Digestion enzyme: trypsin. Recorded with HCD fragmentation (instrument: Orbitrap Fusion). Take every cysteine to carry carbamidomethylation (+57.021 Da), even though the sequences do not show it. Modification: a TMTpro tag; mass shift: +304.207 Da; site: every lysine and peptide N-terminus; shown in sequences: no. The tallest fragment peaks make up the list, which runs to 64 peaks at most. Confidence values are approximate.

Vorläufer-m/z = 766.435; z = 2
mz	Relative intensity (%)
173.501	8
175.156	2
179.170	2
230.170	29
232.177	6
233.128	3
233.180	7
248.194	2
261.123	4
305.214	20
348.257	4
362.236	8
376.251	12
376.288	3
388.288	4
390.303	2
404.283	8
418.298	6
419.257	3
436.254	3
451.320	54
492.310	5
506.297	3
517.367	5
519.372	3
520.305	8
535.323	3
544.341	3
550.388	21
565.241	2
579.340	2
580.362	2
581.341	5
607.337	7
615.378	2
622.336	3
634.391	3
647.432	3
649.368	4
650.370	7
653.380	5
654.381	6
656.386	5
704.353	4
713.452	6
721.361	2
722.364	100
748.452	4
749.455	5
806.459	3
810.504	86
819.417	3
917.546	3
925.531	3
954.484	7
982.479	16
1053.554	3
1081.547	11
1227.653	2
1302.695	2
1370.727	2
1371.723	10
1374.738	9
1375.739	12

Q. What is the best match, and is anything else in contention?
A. GGTSDPYVK, 0.99

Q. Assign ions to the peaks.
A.
722.36,b5
810.50,y4
451.32,y1
550.39,y2
305.21,whole tag
982.48,b7
1081.55,b8
362.24,b1
520.31,b3
954.48,a7
607.34,b4
713.45,y3
492.31,a3
261.12,int. PY
704.35,b5-H2O
419.26,b2
1053.55,a8
819.42,b6
233.13,int. PY-CO
925.53,y5
579.34,a4